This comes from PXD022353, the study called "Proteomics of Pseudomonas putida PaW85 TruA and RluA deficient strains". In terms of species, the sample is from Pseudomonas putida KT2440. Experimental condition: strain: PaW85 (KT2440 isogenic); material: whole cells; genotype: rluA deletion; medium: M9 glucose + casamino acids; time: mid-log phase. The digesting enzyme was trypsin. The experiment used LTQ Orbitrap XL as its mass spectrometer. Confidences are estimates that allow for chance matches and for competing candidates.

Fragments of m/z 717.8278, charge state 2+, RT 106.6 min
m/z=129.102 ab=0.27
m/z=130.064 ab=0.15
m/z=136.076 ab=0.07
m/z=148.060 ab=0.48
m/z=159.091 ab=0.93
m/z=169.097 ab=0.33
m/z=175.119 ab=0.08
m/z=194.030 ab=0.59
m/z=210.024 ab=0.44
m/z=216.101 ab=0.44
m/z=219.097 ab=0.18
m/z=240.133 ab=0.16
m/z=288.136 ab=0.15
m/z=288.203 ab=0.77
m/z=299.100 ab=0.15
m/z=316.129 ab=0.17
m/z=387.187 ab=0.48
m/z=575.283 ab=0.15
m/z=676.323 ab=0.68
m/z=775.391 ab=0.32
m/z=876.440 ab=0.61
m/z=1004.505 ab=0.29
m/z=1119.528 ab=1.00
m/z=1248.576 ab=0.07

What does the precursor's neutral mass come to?
That works out to 1433.641 Da: (m/z − 1.00728) × 2.

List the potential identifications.
WEDGATVTGDDLR
How sure: confident, 99%

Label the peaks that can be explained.
159.091  imm W
175.119  y1
288.136  a2
288.203  y2
316.129  b2
575.283  y5
676.323  y6
775.391  y7
876.440  y8
1004.505  y10
1119.528  y11
1248.576  y12

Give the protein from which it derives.
Aconitate hydratase (acnA-I, Q88L24), residues 52 to 64.

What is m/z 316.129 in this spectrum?
The peak at m/z 316.129 is assigned to b2, which represents the first 2 residues (WE), charge 1+.

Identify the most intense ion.
The peak at m/z 1119.528 comes from y11, that is, the last 11 residues (DGATVTGDDLR), charge 1+.

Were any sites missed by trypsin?
No missed sites.